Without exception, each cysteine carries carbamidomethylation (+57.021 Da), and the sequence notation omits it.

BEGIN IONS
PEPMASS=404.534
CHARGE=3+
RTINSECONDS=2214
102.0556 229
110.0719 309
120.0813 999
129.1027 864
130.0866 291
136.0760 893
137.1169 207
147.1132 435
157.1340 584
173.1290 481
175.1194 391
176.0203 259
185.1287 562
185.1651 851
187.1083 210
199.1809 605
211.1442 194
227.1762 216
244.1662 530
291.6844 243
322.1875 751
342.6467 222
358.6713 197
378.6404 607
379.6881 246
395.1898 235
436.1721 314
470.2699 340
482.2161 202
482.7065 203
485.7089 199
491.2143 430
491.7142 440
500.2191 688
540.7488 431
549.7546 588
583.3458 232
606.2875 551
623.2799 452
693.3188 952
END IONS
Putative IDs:
1. LVSESSDVLPK, carrying a calcium ion in place of two protons (+37.947 Da) at an undetermined site: 40%
Interpreted peaks:
y1 147.1132
y2 244.1662
y9^2 500.2191
y10^2 549.7546
y1-H2O 129.1027
y1-NH3 130.0866
y9-H2O^2 491.2143
y9-NH3^2 491.7142
y10-H2O^2 540.7488
a2 185.1651
immonium E 102.0556

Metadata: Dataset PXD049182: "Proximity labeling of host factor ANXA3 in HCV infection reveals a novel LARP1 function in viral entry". The sample: organism: Homo sapiens; hepatitis C virus; strain: Huh7.5; material: cell lysate streptavidin pull-down; extract: biotinylated proteins, streptavidin enrichment, in-gel trypsin digest. The digesting enzyme was trypsin. Mass spectrometer Q Exactive, fragmentation HCD.